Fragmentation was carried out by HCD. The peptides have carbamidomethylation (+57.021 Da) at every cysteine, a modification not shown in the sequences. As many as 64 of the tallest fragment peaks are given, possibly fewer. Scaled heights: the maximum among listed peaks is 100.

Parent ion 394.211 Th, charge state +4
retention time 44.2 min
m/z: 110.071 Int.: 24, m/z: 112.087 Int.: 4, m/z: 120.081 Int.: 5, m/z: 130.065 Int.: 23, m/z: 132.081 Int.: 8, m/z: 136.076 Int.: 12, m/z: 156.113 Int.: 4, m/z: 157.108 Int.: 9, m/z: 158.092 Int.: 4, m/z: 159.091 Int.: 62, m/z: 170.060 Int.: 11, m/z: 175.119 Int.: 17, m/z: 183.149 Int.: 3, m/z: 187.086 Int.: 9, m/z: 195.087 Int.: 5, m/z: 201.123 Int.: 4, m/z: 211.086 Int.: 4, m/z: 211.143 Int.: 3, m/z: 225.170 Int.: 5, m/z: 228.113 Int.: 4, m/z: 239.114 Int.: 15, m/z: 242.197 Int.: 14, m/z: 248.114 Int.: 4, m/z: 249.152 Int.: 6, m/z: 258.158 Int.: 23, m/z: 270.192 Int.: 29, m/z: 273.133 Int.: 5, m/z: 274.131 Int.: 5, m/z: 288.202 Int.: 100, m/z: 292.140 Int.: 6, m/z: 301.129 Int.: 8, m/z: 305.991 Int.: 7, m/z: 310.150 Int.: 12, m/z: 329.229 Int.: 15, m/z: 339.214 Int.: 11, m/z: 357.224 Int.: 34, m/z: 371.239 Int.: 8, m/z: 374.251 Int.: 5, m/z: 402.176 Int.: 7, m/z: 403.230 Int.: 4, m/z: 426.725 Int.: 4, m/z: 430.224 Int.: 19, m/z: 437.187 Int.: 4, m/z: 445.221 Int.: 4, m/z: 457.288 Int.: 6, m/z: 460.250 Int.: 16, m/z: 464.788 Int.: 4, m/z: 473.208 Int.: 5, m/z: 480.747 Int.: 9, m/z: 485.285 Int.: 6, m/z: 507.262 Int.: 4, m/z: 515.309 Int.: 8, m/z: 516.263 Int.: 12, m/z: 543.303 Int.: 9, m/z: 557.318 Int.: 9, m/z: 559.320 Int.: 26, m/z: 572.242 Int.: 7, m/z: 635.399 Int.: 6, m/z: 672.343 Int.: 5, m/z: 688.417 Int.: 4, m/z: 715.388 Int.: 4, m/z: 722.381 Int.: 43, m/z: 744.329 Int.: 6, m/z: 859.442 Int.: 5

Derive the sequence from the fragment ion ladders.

For the precursor at m/z 394.211 in charge state 4+, the neutral mass is 1572.815 Da.

y ions in order from the C-terminus, measured from water plus a proton (19.018):
y1 175.119: +156.101 = R
y2 288.202: +113.083 = L/I
y3 403.230: +115.028 = D
y4 460.250: +57.020 = G
y5 559.320: +99.070 = V
y6 722.381: +163.061 = Y
y7 859.442: +137.061 = H
Between the last y ion and the whole peptide (MH+): 714.38 = a stretch that the mass alone does not identify

b series read N-terminus first; origin at a proton (1.007):
b2 270.192: +269.185 = a gap consistent with L/I + R
b3 357.224: +87.032 = S
b4 543.303: +186.079 = W
b6 715.388: +172.085 = a gap consistent with A + T

These steps get as far as <269.185>SW<172.085>HYVGDLR, leaving the gaps open. L = Leu or Ile.

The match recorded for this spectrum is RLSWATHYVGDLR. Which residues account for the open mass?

269.185: RL, 269.185 by calculation
172.085: AT, 172.085 by calculation
Total: 1572.816 Da calculated, 1572.815 Da from the precursor.

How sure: almost certain
Interpreted peaks: imm(H) (110.071) | imm(R-NH3) (112.087) | imm(Y) (136.076) | y1-H2O (157.108) | y1-NH3 (158.092) | imm(W) (159.091) | y1 (175.119) | internal-LS (201.123) | internal-TH (239.114) | a2 (242.197) | b2 (270.192) | internal-HY-CO (273.133) | y2 (288.202) | internal-ATH-H2O (292.140) | internal-HY (301.129) | internal-ATH (310.150) | a3 (329.229) | b3-H2O (339.214) | b3 (357.224) | internal-THY (402.176) | y3 (403.230) | b7++ (426.725) | y7++ (430.224) | y4 (460.250) | y8++ (480.747) | y9-H2O++ (507.262) | a4 (515.309) | y9++ (516.263) | b4 (543.303) | y5 (559.320) | b6 (715.388) | y6 (722.381) | y7 (859.442)